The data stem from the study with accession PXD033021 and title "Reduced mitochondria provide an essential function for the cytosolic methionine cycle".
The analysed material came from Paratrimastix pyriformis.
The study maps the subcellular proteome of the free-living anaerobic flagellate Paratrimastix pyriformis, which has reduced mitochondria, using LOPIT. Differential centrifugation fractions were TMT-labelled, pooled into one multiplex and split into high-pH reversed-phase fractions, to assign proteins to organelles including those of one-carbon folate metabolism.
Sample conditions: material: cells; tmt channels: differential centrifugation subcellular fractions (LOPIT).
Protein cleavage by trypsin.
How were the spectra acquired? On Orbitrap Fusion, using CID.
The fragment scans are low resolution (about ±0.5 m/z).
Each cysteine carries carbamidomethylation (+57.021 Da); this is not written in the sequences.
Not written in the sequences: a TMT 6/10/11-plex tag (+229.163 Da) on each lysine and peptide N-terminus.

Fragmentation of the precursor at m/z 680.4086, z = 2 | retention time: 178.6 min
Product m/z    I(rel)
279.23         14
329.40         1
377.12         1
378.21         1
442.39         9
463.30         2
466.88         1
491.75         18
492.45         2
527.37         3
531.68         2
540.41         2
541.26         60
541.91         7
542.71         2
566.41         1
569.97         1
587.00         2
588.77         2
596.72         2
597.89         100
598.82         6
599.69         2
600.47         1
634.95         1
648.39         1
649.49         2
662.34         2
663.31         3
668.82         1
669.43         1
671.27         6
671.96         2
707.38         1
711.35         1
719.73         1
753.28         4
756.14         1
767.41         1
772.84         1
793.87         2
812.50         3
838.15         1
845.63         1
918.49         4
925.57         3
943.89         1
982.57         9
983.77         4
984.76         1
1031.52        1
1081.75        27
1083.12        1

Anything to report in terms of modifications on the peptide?
None to report.

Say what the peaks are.
279.23: y2
442.39: b2
649.49: y6
812.50: b6
918.49: y9
925.57: b7
982.57: b8
983.77: b8+i
1081.75: b9

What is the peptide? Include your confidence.
VLPGDTLGVLF (high)

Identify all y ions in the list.
y2, y6 and y9.

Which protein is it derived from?
peptidylprolyl isomerase (PAPYR_10369, A0ABQ8UDE8), residues 188 to 198.

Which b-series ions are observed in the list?
b2, b6, b7, b8 and b9.